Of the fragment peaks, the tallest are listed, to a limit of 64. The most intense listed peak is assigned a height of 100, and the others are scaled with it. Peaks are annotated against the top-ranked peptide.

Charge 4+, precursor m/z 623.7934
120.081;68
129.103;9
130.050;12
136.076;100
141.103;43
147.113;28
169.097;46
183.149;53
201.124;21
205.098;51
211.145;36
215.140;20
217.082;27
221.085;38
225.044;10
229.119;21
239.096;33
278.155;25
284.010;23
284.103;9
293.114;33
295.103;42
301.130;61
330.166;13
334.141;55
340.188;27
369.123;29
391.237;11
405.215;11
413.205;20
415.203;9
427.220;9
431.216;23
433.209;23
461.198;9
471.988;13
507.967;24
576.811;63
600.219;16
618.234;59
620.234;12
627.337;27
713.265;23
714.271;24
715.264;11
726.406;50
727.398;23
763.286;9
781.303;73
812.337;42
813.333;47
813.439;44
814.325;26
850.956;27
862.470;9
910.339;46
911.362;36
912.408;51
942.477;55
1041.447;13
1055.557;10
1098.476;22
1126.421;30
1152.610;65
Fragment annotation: 147.113 is y1 +K, 278.155 is y2 +M, 391.237 is y3 +L, 726.406 is y6 +PTH, 813.439 is y7 +S, 942.477 is y8 +E, 1055.557 is y9 +L, 1152.610 is y10 +P, 576.811 is y10(2+), 627.337 is y11(2+) +T, 301.130 is b2 +YH, 618.234 is b5 +GME, 781.303 is b6 +Y, 910.339 is b7 +E, 1126.421 is b9 +TD, 129.103 is y1-H2O, 600.219 is b5-H2O, 763.286 is b6-H2O, 330.166 is internal TDL, 340.188 is internal PLE, 427.220 is internal DLTP, 431.216 is internal TDLT, 136.076 is immonium Y
Best candidate: YHGMEYETDLTPLESPTHLMK
Confidence: 0.99
Mods: none
Calculated monoisotopic mass: 2491.1399 Da
Species: Homo sapiens
Order taken from the database: Y1-H2, G3-E5, T8-D9, P16-H18

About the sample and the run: The sample is from Homo sapiens. Acquired with HCD fragmentation.